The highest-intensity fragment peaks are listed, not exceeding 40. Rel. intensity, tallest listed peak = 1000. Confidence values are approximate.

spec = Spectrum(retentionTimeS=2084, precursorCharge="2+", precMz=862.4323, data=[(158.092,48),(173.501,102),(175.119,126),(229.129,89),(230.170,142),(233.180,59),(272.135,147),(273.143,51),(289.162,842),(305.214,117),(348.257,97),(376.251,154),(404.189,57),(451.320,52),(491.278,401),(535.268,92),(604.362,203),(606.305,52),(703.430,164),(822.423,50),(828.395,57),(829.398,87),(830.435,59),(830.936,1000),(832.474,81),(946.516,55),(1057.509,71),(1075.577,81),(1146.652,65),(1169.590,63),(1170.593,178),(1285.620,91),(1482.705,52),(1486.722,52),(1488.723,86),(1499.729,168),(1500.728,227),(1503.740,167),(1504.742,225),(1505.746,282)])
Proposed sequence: (tmtpro)-ADIVENQVM(ox)DNR
Confidence: 0.99
Mods: a TMTpro tag on the N-terminus and oxidation on M9
Calculated mass: 1722.8531 Da
Mass error: -1.8 ppm
Bond coverage: 9 of 11
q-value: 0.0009
Measured neutral mass: 1722.850 Da
Annotated peaks: 158.092 is y1-NH3 | 175.119 is y1 | 272.135 is y2-NH3 | 289.162 is y2 | 305.214 is whole tag | 348.257 is a1 | 376.251 is b1 | 404.189 is y3 | 491.278 is b2 | 604.362 is b3 | 703.430 is b4 | 828.395 is y7-CH4SO | 830.435 is parent-CH4SO++ | 832.474 is b5 | 946.516 is b6 | 1169.590 is y10-CH4SO

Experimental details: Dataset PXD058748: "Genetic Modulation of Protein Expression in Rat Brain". Origin (species): Rattus norvegicus. Sample conditions: material: whole brain. Protein cleavage by trypsin. For these measurements the instrument was Orbitrap Fusion and fragmentation was done by HCD.